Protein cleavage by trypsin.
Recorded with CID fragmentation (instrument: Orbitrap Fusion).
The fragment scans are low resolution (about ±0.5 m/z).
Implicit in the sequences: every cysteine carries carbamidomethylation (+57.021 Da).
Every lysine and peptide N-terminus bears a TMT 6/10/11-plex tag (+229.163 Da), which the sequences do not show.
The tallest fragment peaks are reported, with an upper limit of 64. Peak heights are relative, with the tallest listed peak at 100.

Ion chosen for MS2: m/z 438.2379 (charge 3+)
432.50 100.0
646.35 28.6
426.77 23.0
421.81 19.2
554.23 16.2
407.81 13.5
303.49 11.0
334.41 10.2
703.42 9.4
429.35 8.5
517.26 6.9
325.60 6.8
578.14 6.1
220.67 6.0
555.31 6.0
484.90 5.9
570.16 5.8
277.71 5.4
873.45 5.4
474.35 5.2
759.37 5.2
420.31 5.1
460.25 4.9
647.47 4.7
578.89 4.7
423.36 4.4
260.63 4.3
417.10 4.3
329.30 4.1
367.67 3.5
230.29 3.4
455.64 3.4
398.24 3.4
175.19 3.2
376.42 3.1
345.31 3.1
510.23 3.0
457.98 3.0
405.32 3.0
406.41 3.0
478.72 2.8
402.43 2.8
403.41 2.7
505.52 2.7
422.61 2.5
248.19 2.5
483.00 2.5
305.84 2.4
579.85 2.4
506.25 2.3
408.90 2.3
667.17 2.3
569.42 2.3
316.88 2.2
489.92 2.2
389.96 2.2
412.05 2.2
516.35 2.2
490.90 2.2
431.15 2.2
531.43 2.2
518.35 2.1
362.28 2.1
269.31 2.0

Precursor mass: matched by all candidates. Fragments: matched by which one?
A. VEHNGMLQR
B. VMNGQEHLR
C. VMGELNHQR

C, namely VMGELNHQR. Matched b and y ions per candidate: 6 for A, 8 for B and 17 for C.

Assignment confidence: 0.99
Fragment matches: 175.19 [y1] | 554.23 [y4] | 277.71 [y4++] | 334.41 [y5++] | 329.30 [b1] | 460.25 [b2] | 517.26 [b3] | 646.35 [b4] | 759.37 [b5] | 873.45 [b6] | 432.50 [prec-H2O+++] | 518.35 [b3 13C] | 555.31 [y4 13C] | 647.47 [b4 13C]